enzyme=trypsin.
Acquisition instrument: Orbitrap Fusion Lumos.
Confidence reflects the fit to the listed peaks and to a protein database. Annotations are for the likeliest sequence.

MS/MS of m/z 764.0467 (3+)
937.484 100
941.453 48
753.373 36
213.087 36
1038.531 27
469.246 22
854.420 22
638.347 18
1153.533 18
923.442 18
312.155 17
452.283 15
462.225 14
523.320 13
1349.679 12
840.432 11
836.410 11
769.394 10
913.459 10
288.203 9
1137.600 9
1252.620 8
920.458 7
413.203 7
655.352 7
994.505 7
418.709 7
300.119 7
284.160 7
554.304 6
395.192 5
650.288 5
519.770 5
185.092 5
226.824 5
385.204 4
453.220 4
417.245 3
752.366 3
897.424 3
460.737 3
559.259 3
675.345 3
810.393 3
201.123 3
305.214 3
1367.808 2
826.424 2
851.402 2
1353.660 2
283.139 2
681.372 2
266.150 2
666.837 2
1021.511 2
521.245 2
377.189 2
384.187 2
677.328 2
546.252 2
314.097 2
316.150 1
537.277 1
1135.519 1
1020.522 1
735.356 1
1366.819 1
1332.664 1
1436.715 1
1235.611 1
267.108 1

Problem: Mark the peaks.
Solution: 185.092 (int(SP)), 201.123 (int(VT)), 213.087 (int(PD)), 267.108 (int(HE)), 283.139 (int(PAN)), 288.203 (y2), 300.119 (int(SPD)), 305.214 (whole tag), 312.155 (int(PDV)), 316.150 (int(DVT)), 384.187 (int(TPAN)), 385.204 (y6 2+), 413.203 (int(PDVT)), 417.245 (y3), 452.283 (b1), 460.737 (y8-NH3 2+), 469.246 (y8 2+), 519.770 (y9 2+), 521.245 (int(PANTH)), 523.320 (b2), 537.277 (y4-NH3), 554.304 (y4), 638.347 (b3), 650.288 (int(PANTHE)), 655.352 (y5), 666.837 (y12-NH3 2+), 675.345 (y12 2+), 735.356 (b4-H2O), 752.366 (y6-NH3), 753.373 (b4), 769.394 (y6), 826.424 (a5), 836.410 (b5-H2O), 840.432 (y7), 854.420 (b5), 913.459 (a6), 920.458 (y8-NH3), 923.442 (b6-H2O), 937.484 (y8), 941.453 (b6), 1020.522 (y9-H2O), 1021.511 (y9-NH3), 1038.531 (y9), 1135.519 (b8-H2O), 1137.600 (y10), 1153.533 (b8), 1235.611 (y11-NH3), 1332.664 (y12-NH3), 1349.679 (y12), 1353.660 (b10), 1436.715 (y13)

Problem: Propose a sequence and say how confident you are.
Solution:
1. (tmtpro)-FADDTSPDVTPANTHELR (0.99)

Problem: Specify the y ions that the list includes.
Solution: y2, y3, y4, y5, y6, y7, y8, y9, y10, y12 and y13.